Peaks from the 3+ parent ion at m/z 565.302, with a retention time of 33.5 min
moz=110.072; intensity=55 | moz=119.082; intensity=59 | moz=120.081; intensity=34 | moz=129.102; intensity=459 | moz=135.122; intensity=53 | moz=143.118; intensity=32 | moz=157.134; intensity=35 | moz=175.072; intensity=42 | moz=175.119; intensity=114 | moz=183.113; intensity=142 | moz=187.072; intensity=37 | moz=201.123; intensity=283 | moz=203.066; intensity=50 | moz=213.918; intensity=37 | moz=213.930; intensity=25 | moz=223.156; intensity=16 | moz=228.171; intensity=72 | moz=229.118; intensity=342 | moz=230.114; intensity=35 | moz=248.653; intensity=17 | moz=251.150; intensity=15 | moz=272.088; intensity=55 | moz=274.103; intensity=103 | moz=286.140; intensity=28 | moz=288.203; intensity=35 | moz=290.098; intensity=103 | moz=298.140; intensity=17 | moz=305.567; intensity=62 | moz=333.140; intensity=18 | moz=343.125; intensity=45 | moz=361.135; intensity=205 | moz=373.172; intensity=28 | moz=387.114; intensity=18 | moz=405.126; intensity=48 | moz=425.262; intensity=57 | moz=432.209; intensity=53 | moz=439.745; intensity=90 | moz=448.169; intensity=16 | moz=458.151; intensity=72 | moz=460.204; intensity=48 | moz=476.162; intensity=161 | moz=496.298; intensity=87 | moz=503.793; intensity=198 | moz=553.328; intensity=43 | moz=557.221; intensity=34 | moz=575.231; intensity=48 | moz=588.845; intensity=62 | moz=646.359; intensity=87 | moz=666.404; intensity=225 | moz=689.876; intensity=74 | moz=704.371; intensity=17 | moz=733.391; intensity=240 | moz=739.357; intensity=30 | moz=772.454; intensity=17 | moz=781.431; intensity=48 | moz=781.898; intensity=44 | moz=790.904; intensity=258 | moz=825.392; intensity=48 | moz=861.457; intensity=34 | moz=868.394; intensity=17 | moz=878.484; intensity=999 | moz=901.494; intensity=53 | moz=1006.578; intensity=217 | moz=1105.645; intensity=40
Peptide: IDSSDAVKPDGIAHIR [confident]
Calculated monoisotopic mass: 1692.8795 Da
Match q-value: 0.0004
Protein match: Collagen alpha-3(VI) chain (Col6a3, E9PWQ3)
Location: 1438-1453
Organism: Mus musculus
Termini: one end was not made by the enzyme
Labelled peaks: 878.484 = y(8)+ | 229.118 = b(2)+ | 201.123 = a(2)+ | 790.904 = y(15)++ | 733.391 = y(14)++ | 666.404 = y(6)+ | 1006.578 = y(9)+ | 361.135 = int SSDA | 503.793 = y(9)++ | 175.119 = y(1)+ | 290.098 = int DSS | 274.103 = int SDA | 439.745 = y(8)++ | 646.359 = y(12)++ | 496.298 = y(4)+ | 689.876 = y(13)++ | 228.171 = int VK | 588.845 = y(11)++ | 425.262 = y(3)+ | 272.088 = int DSS-H2O | 110.072 = H immonium | 203.066 = int DS | 781.431 = y(7)+ | 405.126 = int DSSD | 781.898 = y(15)-H2O++ | 553.328 = y(10)++ | 175.072 = int SS | 1105.645 = y(10)+ | 187.072 = int DA | 288.203 = y(2)+ | 861.457 = y(8)-NH3+ | 286.140 = int DAV | 373.172 = int SDAV | 248.653 = y(4)++ | 298.140 = b(3)-H2O+ | 223.156 = int HI-CO | 251.150 = int HI

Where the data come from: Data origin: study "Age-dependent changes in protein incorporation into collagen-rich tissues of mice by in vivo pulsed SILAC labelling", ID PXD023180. Sample source (organism): Mus musculus. Protease: trypsin. MS/MS fragmentation: HCD.